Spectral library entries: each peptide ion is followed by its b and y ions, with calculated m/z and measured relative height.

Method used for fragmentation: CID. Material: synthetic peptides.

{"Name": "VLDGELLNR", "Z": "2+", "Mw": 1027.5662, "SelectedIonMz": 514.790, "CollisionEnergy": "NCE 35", "data": [[175.119, 2, "y1"], [213.160, 24, "b2"], [289.162, 14, "y2"], [328.187, 11, "b3"], [385.208, 3, "b4"], [402.246, 22, "y3"], [408.714, 2, "y7++"], [465.256, 9, "y8++"], [627.335, 9, "b6"], [644.373, 5, "y5"], [701.394, 20, "y6"], [740.419, 8, "b7"], [816.421, 100, "y7"], [854.462, 1, "b8"], [929.505, 4, "y8"]]}

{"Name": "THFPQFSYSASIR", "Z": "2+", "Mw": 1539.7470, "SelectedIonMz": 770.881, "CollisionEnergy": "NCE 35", "data": [[239.114, 9, "b2"], [386.182, 38, "b3"], [533.304, 2, "y5"], [578.293, 3, "y10++"], [611.294, 2, "b5"], [651.828, 27, "y11++"], [696.367, 2, "y6"], [720.357, 4, "y12++"], [758.362, 3, "b6"], [783.400, 5, "y7"], [930.468, 4, "y8"], [1058.526, 3, "y9"], [1155.579, 100, "y10"], [1302.648, 36, "y11"]]}

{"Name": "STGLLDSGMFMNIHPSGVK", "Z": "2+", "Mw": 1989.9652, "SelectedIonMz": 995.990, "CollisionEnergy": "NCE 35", "data": [[303.203, 2, "y3"], [359.193, 6, "b4"], [390.235, 12, "y4"], [472.277, 5, "b5"], [487.287, 91, "y5"], [491.761, 1, "y9++"], [565.295, 2, "y10++"], [587.304, 10, "b6"], [624.346, 40, "y6"], [659.326, 2, "y12++"], [674.336, 4, "b7"], [702.842, 12, "y13++"], [731.357, 5, "b8"], [737.430, 16, "y7"], [752.850, 2, "b14++"], [760.355, 10, "y14++"], [801.376, 1, "b15++"], [816.897, 14, "y15++"], [844.892, 10, "b16++"], [851.473, 45, "y8"], [862.398, 13, "b9"], [873.439, 11, "y16++"], [901.950, 39, "y17++"], [922.937, 13, "b18++"], [952.474, 13, "y18++"], [982.514, 37, "y9"], [1009.466, 6, "b10"], [1129.582, 66, "y10"], [1140.506, 9, "b11"], [1254.549, 7, "b12"], [1260.623, 23, "y11"], [1317.644, 45, "y12"], [1367.633, 26, "b13"], [1404.676, 55, "y13"], [1504.692, 100, "b14"], [1519.703, 43, "y14"], [1601.745, 3, "b15"], [1632.787, 12, "y15"], [1688.777, 3, "b16"], [1745.799, 2, "b17"], [1844.867, 3, "b18"]]}

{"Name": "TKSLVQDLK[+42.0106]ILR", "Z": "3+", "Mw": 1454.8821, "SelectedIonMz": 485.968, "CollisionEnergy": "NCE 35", "data": [[175.119, 25, "y1"], [201.147, 6, "y3++"], [230.150, 13, "b2"], [265.171, 2, "b5++"], [286.200, 12, "y4++"], [288.203, 29, "y2"], [317.182, 1, "b3"], [329.200, 16, "b6++"], [342.742, 22, "y5++"], [386.714, 17, "b7++"], [400.255, 18, "y6++"], [401.287, 80, "y3"], [430.266, 9, "b4"], [443.256, 53, "b8++"], [464.285, 57, "y7++"], [513.819, 22, "y8++"], [528.308, 41, "b9++"], [529.334, 39, "b5"], [570.361, 4, "y9++"], [571.393, 100, "y4"], [584.850, 24, "b10++"], [613.877, 18, "y10++"], [641.392, 28, "b11++"], [657.393, 10, "b6"], [677.924, 2, "y11++"], [684.477, 11, "y5"], [772.420, 20, "b7"], [799.504, 25, "y6"], [885.504, 5, "b8"], [927.562, 4, "y7"], [1055.609, 1, "b9"]]}

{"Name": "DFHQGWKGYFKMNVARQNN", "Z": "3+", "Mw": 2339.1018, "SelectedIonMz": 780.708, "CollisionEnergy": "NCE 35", "data": [[263.103, 1, "b2"], [266.135, 5, "y4++"], [375.162, 3, "y3"], [386.164, 1, "b6++"], [400.162, 24, "b3"], [408.210, 1, "y7++"], [450.212, 4, "b7++"], [473.730, 3, "y8++"], [478.722, 3, "b8++"], [528.220, 22, "b4"], [531.263, 17, "y4"], [537.777, 7, "y9++"], [560.254, 5, "b9++"], [585.242, 32, "b5"], [602.300, 45, "y5"], [611.311, 13, "y10++"], [633.788, 13, "b10++"], [697.836, 61, "b11++"], [701.369, 28, "y6"], [721.354, 38, "y12++"], [763.356, 74, "b12++"], [771.321, 100, "b6"], [785.401, 4, "y13++"], [815.412, 42, "y7"], [820.377, 18, "b13++"], [869.912, 29, "b14++"], [878.441, 16, "y14++"], [899.416, 24, "b7"], [905.430, 17, "b15++"], [906.952, 86, "y15++"], [946.452, 55, "y8"], [956.437, 9, "b8"], [970.981, 24, "y16++"], [983.481, 33, "b16++"], [1039.510, 33, "y17++"], [1047.510, 24, "b17++"], [1074.547, 11, "y9"], [1104.531, 34, "b18++"], [1119.501, 12, "b9"], [1221.616, 3, "y10"], [1266.569, 13, "b10"], [1394.664, 3, "b11"], [1441.700, 3, "y12"]]}

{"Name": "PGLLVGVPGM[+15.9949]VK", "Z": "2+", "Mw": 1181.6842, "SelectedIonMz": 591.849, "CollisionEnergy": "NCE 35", "data": [[268.166, 26, "b3"], [381.250, 36, "b4"], [450.238, 3, "y4"], [458.270, 1, "y9++"], [480.318, 54, "b5"], [514.812, 6, "y10++"], [537.340, 15, "b6"], [543.323, 2, "y11++"], [547.291, 71, "y5"], [636.408, 34, "b7"], [646.359, 13, "y6"], [703.381, 100, "y7"], [733.461, 2, "b8"], [790.482, 2, "b9"], [802.449, 56, "y8"], [915.533, 15, "y9"], [937.518, 2, "b10"], [1028.617, 2, "y10"], [1036.586, 2, "b11"], [1085.639, 1, "y11"]]}

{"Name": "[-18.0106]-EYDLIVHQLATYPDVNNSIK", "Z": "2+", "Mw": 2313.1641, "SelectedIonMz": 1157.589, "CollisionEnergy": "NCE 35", "data": [[390.130, 2, "b3"], [461.272, 3, "y4"], [503.214, 18, "b4"], [575.315, 9, "y5"], [616.298, 20, "b5"], [674.383, 35, "y6"], [714.862, 3, "b12++"], [715.366, 8, "b6"], [789.410, 3, "y7"], [800.410, 23, "y14++"], [849.944, 10, "y15++"], [852.425, 25, "b7"], [870.436, 11, "b15++"], [886.463, 100, "y8"], [906.486, 3, "y16++"], [927.457, 2, "b16++"], [963.028, 18, "y17++"], [980.484, 43, "b8"], [1020.542, 3, "y18++"], [1027.995, 1, "b18++"], [1049.526, 43, "y9"], [1093.568, 46, "b9"], [1164.605, 25, "b10"], [1221.611, 51, "y11"], [1265.652, 12, "b11"], [1334.695, 38, "y12"], [1428.716, 18, "b12"], [1462.754, 17, "y13"], [1599.812, 28, "y14"], [1640.796, 14, "b14"], [1698.881, 9, "y15"], [1739.864, 5, "b15"], [1853.907, 2, "b16"], [1967.950, 1, "b17"]]}

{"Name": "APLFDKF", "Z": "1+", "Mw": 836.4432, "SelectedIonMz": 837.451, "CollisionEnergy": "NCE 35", "data": [[282.181, 4, "b3"], [294.181, 5, "y2"], [409.208, 8, "y3"], [429.250, 13, "b4"], [544.277, 59, "b5"], [556.277, 20, "y4"], [669.361, 8, "y5"], [672.372, 100, "b6"], [766.413, 6, "y6"]]}